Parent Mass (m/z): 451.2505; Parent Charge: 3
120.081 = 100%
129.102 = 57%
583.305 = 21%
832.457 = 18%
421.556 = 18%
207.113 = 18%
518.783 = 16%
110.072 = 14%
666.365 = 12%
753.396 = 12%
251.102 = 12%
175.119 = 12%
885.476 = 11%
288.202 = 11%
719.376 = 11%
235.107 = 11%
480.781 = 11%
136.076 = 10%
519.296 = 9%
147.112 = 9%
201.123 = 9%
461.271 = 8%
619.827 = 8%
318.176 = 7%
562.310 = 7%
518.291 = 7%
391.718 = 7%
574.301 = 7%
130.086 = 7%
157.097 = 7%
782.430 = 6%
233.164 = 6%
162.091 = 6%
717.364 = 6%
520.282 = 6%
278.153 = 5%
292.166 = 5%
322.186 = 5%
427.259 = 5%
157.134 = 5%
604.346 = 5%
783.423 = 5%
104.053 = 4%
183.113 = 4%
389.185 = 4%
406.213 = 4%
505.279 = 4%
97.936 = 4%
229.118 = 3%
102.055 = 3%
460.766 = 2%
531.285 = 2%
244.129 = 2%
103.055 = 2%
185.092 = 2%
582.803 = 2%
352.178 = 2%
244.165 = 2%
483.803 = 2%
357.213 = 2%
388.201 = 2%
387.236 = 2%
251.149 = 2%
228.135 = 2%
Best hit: IDYKLDVVQMK
Chance of being right: 0.90
PTMs: none; Calculated monoisotopic mass: 1350.7217 Da; Precursor error: +5.9 ppm; Bond coverage: 10 of 10; Source protein: Fibrillar collagen NC1 domain-containing protein (NEMVEDRAFT_v1g80945, A7RG67); Location: 525-535; Observed mass: 1350.730 Da; Order not fixed by the main ion series: none
Explained peaks: y(1) at 147.11; y(2) at 278.15; y(3) at 406.21; y(4) at 505.28; y(5) at 604.35; y(6) at 719.38; y(7) at 832.46; y(8)^2+ at 480.78; y(9)^2+ at 562.31; y(10)^2+ at 619.83; b(2) at 229.12; b(4) at 520.28; y(1)-H2O at 129.10; y(1)-NH3 at 130.09; y(3)-H2O at 388.20; y(3)-NH3 at 389.19; a(2) at 201.12; internal KLD at 357.21; imm(M) at 104.05; imm(Y) at 136.08

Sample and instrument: Species sampled: Nematostella vectensis. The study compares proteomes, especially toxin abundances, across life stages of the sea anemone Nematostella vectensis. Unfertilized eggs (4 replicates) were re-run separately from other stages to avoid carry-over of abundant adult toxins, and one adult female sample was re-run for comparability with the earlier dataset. Peptides were generated by digestion with trypsin. Measured on Q Exactive (HCD).